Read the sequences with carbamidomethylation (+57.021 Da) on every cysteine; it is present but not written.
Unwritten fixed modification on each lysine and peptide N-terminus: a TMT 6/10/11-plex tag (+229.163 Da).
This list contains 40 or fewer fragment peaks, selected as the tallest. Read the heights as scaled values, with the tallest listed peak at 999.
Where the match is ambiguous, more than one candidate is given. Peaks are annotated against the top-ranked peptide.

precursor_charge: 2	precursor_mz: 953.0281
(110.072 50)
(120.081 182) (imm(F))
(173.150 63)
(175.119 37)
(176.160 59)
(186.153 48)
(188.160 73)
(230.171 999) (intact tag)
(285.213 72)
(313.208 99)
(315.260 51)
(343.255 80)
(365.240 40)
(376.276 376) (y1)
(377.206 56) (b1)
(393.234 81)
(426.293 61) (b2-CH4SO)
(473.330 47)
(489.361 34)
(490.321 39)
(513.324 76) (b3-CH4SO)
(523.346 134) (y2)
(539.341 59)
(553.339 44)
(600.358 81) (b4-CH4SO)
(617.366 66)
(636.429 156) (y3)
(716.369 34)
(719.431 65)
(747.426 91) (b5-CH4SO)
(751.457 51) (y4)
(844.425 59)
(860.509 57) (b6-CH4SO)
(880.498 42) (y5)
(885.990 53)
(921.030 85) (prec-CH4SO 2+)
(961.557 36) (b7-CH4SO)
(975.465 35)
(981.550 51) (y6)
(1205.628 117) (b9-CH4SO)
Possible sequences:
* M(ox)LSSFLTEDLFK (0.99)
PTMs: oxidation on M1
Elemental formula: C82[13C]8H143N15[15N]2O25S
Theoretical neutral mass: 1904.0371 Da
Cleavages seen: 7 of 11
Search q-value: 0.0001
Source protein: Aminopeptidase N (Anpep, P97449)
Residues: 485-496
Organism: Mus musculus

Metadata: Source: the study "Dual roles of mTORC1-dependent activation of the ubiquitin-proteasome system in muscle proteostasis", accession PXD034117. Biological source: Mus musculus. The sample: material: skeletal muscle. Proteolysis: trypsin. Tandem mass spectra were obtained on Q Exactive HF.